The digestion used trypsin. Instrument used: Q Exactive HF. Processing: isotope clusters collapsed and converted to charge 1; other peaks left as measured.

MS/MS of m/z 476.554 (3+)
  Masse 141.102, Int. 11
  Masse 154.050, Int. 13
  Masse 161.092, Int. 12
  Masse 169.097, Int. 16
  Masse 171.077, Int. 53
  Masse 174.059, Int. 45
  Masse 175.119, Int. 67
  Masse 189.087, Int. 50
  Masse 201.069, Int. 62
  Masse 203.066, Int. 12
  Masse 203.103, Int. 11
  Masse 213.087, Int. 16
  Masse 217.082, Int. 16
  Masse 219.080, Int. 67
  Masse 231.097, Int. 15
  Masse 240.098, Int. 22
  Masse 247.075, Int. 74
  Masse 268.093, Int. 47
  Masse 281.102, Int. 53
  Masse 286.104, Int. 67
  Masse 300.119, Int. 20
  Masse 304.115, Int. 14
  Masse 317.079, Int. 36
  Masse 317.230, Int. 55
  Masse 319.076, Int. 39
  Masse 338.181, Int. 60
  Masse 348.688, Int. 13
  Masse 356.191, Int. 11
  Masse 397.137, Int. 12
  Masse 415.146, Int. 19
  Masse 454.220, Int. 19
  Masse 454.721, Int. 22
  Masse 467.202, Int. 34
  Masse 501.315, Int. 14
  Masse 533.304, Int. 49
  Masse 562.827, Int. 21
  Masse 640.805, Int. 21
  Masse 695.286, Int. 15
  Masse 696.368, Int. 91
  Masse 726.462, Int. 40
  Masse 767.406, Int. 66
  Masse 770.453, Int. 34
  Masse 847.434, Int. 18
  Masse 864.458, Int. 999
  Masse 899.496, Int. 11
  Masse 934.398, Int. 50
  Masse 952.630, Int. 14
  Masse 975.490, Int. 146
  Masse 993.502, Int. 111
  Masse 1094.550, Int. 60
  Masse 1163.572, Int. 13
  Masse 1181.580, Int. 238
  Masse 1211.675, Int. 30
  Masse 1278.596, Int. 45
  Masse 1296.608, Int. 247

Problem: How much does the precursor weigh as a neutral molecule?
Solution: From (m/z − 1.00728) × 3 we get 1426.640 Da.

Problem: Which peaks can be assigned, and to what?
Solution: 175.119 -> y1 +R; 317.230 -> y2 +K[Methyl]; 533.304 -> y4 +SE; 696.368 -> y5 +Y; 348.688 -> y5²⁺; 767.406 -> y6 +A; 864.458 -> y7 +P; 993.502 -> y8 +E; 1094.550 -> y9 +T; 1181.580 -> y10 +S; 1296.608 -> y11 +D; 247.075 -> b2 +MD; 847.434 -> y7-NH3; 975.490 -> y8-H2O; 1163.572 -> y10-H2O; 1278.596 -> y11-H2O; 219.080 -> a2; 141.102 -> internal-PA-CO; 161.092 -> internal-ST-CO; 169.097 -> internal-PA; 171.077 -> internal-ST-H2O; 189.087 -> internal-ST; 203.066 -> internal-DS; 203.103 -> internal-TE-CO; 213.087 -> internal-TE-H2O; 217.082 -> internal-SE; 231.097 -> internal-TE; 286.104 -> internal-DST-H2O; 304.115 -> internal-DST

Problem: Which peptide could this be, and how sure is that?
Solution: MDSTEPAYSEK[Methyl]R (confidence 0.85)

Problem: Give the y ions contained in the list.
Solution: y1, y2, y4, y5, y6, y7, y8, y9, y10 and y11.

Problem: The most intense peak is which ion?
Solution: Ion y7 is the peak at m/z 864.458: the last 7 residues (PAYSEKR), charge 1+.

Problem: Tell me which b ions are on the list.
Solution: b2.